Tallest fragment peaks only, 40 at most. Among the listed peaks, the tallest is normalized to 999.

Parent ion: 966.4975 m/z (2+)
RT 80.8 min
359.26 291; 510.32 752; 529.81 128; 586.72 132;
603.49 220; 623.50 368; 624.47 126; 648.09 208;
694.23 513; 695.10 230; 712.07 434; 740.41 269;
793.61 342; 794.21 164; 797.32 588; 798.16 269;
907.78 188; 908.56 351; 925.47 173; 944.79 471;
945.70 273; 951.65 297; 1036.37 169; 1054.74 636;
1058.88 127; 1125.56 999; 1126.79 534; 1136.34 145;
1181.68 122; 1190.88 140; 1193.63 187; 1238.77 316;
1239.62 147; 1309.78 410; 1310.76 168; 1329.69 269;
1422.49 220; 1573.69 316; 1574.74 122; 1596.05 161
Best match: [Gln->pyro-Glu]-QLLGDLALAEQGHEDIAR 99%
PTMs: cyclisation to pyroglutamate on the N-terminus
Monoisotopic mass: 1930.9749 Da
Share of listed intensity explained: 65%
Cleavages seen: 10 of 17
From protein: Rubrerythrin family protein (E0H31_12835, A0A8I2GH76)
Location: 137-154
Observed mass: 1930.980 Da
Stretches of unproven order: Q1-D5, E14-D15, I16-R18
Fragment annotation:
359.26 291 y_3; 510.32 752 b_5; 529.81 128 ?; 586.72 132 ?;
603.49 220 y_5; 623.50 368 b_6; 624.47 126 b_6 13C; 648.09 208 ?;
694.23 513 b_7; 695.10 230 b_7 13C; 712.07 434 y_13 2+; 740.41 269 y_6;
793.61 342 ?; 794.21 164 ?; 797.32 588 y_7; 798.16 269 ?;
907.78 188 ?; 908.56 351 ?; 925.47 173 y_8; 944.79 471 ?;
945.70 273 ?; 951.65 297 ?; 1036.37 169 y_9-H2O; 1054.74 636 y_9;
1058.88 127 ?; 1125.56 999 y_10; 1126.79 534 ?; 1136.34 145 ?;
1181.68 122 ?; 1190.88 140 ?; 1193.63 187 ?; 1238.77 316 y_11;
1239.62 147 y_11 13C; 1309.78 410 y_12; 1310.76 168 y_12 13C; 1329.69 269 b_13;
1422.49 220 y_13; 1573.69 316 b_15; 1574.74 122 b_15 13C; 1596.05 161 ?

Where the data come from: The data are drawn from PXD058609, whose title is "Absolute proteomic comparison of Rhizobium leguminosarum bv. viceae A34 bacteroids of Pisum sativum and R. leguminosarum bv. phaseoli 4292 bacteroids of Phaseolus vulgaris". The sample: material: root nodule bacteroids. Proteins were proteolysed with trypsin. Spectra were acquired by CID fragmentation; the instrument was LTQ Orbitrap. Low-resolution MS/MS; allow 0.5 m/z on fragment masses.